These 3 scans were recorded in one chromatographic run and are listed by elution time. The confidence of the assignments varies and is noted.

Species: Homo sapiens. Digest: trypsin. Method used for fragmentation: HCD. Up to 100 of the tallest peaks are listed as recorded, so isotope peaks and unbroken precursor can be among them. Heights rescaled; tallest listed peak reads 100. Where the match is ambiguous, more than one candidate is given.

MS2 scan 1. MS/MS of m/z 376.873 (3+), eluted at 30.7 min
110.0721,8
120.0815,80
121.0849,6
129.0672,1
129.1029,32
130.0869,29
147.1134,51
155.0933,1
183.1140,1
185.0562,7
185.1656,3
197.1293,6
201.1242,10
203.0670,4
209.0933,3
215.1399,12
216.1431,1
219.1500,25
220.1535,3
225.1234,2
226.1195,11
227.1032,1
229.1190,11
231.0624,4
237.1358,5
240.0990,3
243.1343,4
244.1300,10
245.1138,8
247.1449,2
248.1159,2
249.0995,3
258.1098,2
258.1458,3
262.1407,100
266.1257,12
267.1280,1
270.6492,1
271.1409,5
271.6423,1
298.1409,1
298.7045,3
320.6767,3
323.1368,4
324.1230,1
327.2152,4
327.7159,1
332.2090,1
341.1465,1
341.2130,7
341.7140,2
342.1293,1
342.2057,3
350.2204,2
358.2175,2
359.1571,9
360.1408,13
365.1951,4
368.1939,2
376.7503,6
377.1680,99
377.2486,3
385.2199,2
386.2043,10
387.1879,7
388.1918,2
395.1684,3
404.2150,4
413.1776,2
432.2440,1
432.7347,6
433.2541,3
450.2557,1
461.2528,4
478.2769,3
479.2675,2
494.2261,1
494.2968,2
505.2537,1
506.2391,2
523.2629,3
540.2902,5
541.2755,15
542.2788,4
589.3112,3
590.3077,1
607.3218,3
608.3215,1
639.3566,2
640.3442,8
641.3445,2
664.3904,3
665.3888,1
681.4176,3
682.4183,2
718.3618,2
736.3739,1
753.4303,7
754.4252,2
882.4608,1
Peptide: FVELVHQQ[+0.9840]K
Confidence: 75%
Other possibilities: FVELVHQ[+0.9840]QK (prob. 20%)
The peaks do not settle the modification site.
Source protein: THO complex subunit 2 (THOC2, Q8NI27)
Taxon: Homo sapiens
Identified fragments (first sequence):
110.0721 → imm. H
120.0815 → imm. F
121.0849 → imm. F iso1
129.1029 → y1-H2O
130.0869 → y1-NH3
147.1134 → y1
201.1242 → internal-VE-CO
215.1399 → internal-EL-CO
216.1431 → internal-EL-CO iso1
219.1500 → a2
220.1535 → a2 iso1
225.1234 → internal-EL-H2O
229.1190 → internal-VE
237.1358 → internal-VH
243.1343 → internal-EL
247.1449 → b2
258.1098 → internal-QQ[+0.9840]
258.1458 → y2-H2O
266.1257 → internal-HQ
267.1280 → internal-HQ iso1
271.1409 → y4++
271.6423 → y4++ iso1
320.6767 → y5++
342.2057 → internal-VEL
350.2204 → internal-LVH
365.1951 → internal-VHQ
386.2043 → y3-H2O
387.1879 → y3-NH3
388.1918 → y3-NH3 iso1
395.1684 → internal-HQQ[+0.9840]
404.2150 → y3
432.7347 → y7-H2O++
478.2769 → internal-LVHQ
523.2629 → y4-H2O
541.2755 → y4
542.2788 → y4 iso1
640.3442 → y5
641.3445 → y5 iso1
753.4303 → y6

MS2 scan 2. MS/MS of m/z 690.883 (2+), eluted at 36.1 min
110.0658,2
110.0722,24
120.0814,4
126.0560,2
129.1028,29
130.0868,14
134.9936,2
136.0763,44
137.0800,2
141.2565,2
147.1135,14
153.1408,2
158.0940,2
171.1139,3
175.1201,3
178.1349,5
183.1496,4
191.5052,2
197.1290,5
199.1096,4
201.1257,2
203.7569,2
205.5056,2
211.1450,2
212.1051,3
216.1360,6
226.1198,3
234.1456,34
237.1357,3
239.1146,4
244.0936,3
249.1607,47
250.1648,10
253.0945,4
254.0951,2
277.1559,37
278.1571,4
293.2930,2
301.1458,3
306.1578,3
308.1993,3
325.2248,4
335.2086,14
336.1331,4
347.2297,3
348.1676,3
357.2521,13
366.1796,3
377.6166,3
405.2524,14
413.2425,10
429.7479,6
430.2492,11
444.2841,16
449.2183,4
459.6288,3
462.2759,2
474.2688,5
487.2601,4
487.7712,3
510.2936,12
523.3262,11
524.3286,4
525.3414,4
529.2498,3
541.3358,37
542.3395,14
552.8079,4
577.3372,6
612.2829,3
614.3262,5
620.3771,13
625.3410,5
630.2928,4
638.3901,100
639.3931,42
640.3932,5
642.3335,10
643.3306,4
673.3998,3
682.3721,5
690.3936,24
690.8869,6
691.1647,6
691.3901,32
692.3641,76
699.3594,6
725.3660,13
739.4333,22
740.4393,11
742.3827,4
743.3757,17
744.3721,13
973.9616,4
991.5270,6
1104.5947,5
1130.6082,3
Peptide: LYIN[+0.9840]HTPPPLSK
Confidence: 99%
Modifications: deamidation on N4
Theoretical neutral mass: 1379.7449 Da
Source protein: THO complex subunit 2 (THOC2, Q8NI27)
Taxon: Homo sapiens
Order taken from the database: L1-Y2, N4-H5
Identified fragments:
110.0722 → imm. H
129.1028 → y1-H2O
130.0868 → y1-NH3
136.0763 → imm. Y
137.0800 → imm. Y iso1
147.1135 → y1
171.1139 → internal-TP-CO
183.1496 → internal-PL-CO
199.1096 → internal-TP
201.1257 → internal-LS
211.1450 → internal-PL
216.1360 → y2-H2O
234.1456 → y2
239.1146 → internal-HT
249.1607 → a2
250.1648 → a2 iso1
253.0945 → internal-N[+0.9840]H
277.1559 → b2
278.1571 → b2 iso1
308.1993 → internal-PPL
347.2297 → y3
366.1796 → internal-IN[+0.9840]H
405.2524 → internal-PPPL
429.7479 → y8-H2O++
444.2841 → y4
487.2601 → b4-H2O
523.3262 → y5-H2O
524.3286 → y5-H2O iso1
541.3358 → y5
542.3395 → y5 iso1
552.8079 → y10++
620.3771 → y6-H2O
625.3410 → y11-H2O++
638.3901 → y6
639.3931 → y6 iso1
640.3932 → y6 iso2
642.3335 → b5
682.3721 → parent-NH3++
690.8869 → parent++
725.3660 → b6-H2O
739.4333 → y7
740.4393 → y7 iso1
743.3757 → b6
744.3721 → b6 iso1
991.5270 → y9

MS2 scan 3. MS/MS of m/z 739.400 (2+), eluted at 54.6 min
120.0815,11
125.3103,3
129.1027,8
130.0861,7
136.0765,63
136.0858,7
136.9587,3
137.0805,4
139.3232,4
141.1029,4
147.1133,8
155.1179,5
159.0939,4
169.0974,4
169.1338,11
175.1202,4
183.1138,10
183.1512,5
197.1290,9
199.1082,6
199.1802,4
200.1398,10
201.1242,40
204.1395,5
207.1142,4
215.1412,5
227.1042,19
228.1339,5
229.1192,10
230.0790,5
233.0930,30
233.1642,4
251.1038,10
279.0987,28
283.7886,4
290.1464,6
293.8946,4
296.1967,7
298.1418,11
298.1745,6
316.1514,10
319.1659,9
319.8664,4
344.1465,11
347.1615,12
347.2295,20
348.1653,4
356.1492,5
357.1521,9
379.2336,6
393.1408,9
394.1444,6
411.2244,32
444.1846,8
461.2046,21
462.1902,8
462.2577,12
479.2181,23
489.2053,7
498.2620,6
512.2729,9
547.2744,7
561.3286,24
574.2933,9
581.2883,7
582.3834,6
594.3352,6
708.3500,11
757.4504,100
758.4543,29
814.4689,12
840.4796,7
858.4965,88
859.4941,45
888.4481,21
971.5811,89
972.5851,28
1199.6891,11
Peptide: YDNLITPVVDSLK isolated at M+1
Confidence: 80%
Other possibilities: YDN[+0.9840]LITPVVDSLK (prob. 10%)
Either deamidation, or the instrument picked a heavier isotope.
Source protein: THO complex subunit 2 (THOC2, Q8NI27)
Taxon: Homo sapiens
Identified fragments (first sequence):
129.1027 → y1-H2O
130.0861 → y1-NH3
136.0765 → imm. Y
137.0805 → imm. Y iso1
147.1133 → y1
169.1338 → internal-PV-CO
183.1138 → internal-SL-H2O
197.1290 → internal-PV
199.1082 → internal-TP
200.1398 → internal-NL-CO
201.1242 → internal-SL
215.1412 → internal-IT
228.1339 → internal-NL
230.0790 → internal-DN
251.1038 → a2
279.0987 → b2
296.1967 → internal-PVV
298.1418 → internal-DSL-H2O
316.1514 → internal-DSL
347.2295 → y3
393.1408 → b3
411.2244 → internal-PVVD
462.2577 → y4
489.2053 → b4-NH3
561.3286 → y5
757.4504 → y7
758.4543 → y7 iso1
840.4796 → y8-H2O
858.4965 → y8
859.4941 → y8 iso1
971.5811 → y9
972.5851 → y9 iso1